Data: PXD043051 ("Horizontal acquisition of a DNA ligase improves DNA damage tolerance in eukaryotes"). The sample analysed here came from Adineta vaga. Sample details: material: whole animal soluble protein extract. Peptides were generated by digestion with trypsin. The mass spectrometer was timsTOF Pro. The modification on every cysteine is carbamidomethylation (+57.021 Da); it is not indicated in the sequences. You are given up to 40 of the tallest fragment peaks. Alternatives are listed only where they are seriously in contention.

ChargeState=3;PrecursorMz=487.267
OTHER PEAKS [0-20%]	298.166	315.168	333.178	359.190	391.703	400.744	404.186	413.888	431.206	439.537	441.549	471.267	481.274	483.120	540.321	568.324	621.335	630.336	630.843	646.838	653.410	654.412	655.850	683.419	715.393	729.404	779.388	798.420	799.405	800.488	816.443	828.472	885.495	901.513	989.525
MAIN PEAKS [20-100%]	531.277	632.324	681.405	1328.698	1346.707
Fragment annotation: 333.178 [y3], 531.277 [y5], 632.324 [y6], 779.388 [y7], 989.525 [y9], 630.336 [y11++], 1346.707 [y12], 315.168 [b3], 471.267 [b4], 568.324 [b5], 681.405 [b6], 828.472 [b7], 621.335 [y11-H2O++], 1328.698 [y12-H2O], 540.321 [a5], 653.410 [a6], 630.843 [y11++ isotope]
Leading candidate: LSNRPIFTPTEGK [0.99]
PTMs: none; Bond coverage: 9 of 12; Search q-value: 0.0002; Order taken from the database: P9-T10, E11-K13